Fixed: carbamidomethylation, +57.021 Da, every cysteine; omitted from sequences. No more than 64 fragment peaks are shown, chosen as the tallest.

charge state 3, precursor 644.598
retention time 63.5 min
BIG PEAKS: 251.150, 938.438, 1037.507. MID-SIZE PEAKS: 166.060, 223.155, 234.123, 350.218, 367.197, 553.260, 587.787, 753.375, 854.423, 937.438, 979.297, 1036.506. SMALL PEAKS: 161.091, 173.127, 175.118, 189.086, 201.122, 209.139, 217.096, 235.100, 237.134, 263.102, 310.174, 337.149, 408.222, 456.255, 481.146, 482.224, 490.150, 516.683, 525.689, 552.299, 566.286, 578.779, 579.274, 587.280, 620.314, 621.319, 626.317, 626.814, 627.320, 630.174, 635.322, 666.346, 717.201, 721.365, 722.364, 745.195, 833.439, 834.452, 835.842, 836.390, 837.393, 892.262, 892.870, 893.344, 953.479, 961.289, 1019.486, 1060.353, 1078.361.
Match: FDGCHCDSVTSLADGYK 99%
Modified residues: only the fixed ones | Molecular formula: C80H118N22O30S2 | Share of listed intensity explained: 24% | Bond coverage: 12 of 16 | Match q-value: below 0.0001 | Stretches of unproven order: G3-D7
Ions assigned: b2 = 263.102, y2 = 310.174, y3 = 367.197, b8-H2O²⁺ = 481.146, y4 = 482.224, b8²⁺ = 490.150, y5 = 553.260, y6 = 666.346, y7 = 753.375, y8-NH3 = 837.393, y8 = 854.423, b7 = 892.262, y16²⁺ = 892.870, b16²⁺ = 893.344, y9 = 953.479, b8-H2O = 961.289, b8 = 979.297, b9-H2O = 1060.353, b9 = 1078.361

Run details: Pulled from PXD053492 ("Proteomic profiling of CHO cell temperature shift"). Sample source (organism): Cricetulus griseus. Sample details: strain: CHO-K1 (monoclonal antibody producing); material: cells; medium: SFM-II; treatment: temperature shift to 31 °C. The proteins underwent trypsin digestion. These are HCD spectra acquired on Orbitrap Eclipse.